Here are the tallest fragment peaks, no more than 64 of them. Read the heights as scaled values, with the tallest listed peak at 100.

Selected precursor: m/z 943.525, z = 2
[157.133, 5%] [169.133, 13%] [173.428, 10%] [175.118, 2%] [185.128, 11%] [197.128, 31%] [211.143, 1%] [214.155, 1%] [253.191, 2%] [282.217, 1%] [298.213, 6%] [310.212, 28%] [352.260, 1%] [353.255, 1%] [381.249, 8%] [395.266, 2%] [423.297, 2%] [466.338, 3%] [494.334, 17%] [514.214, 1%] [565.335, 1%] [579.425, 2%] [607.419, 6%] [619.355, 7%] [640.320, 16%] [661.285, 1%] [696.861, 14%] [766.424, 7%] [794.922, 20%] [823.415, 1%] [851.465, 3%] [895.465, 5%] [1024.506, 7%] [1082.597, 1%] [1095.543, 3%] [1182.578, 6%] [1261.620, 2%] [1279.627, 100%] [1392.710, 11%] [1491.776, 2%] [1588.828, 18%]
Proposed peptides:
* ALIPVLPSAEEFPYAIR: high
Formula: C90H140N20O24
Calculated monoisotopic mass: 1885.0349 Da
Bonds covered: 12 of 16
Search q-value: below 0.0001
Observed mass: 1885.035 Da
Ion assignments:
157.133  a(2)
169.133  internal-PV-CO
175.118  y(1)
185.128  b(2)
197.128  internal-PV
211.143  internal-IP
298.213  b(3)
310.212  internal-IPV
395.266  b(4)
423.297  internal-LIPV
466.338  a(5)
494.334  b(5)
514.214  internal-PSAEE
565.335  internal-PVLPSA
579.425  a(6)
607.419  b(6)
619.355  y(5)
640.320  y(11)^2
661.285  internal-PSAEEF
696.861  y(12)^2
766.424  y(6)
794.922  y(14)^2
851.465  y(15)^2
895.465  y(7)
1024.506  y(8)
1095.543  y(9)
1182.578  y(10)
1261.620  y(11)-H2O
1279.627  y(11)
1392.710  y(12)
1491.776  y(13)
1588.828  y(14)

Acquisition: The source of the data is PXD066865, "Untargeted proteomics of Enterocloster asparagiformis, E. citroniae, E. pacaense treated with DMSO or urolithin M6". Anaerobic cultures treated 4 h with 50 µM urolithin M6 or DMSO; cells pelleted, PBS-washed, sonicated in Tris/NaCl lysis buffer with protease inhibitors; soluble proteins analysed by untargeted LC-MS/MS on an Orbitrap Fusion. Conditions of this sample: material: cell lysate; treatment: vehicle (DMSO); time: 4 h. The digestion used trypsin. The mass spectrometer used for acquisition was Orbitrap Fusion.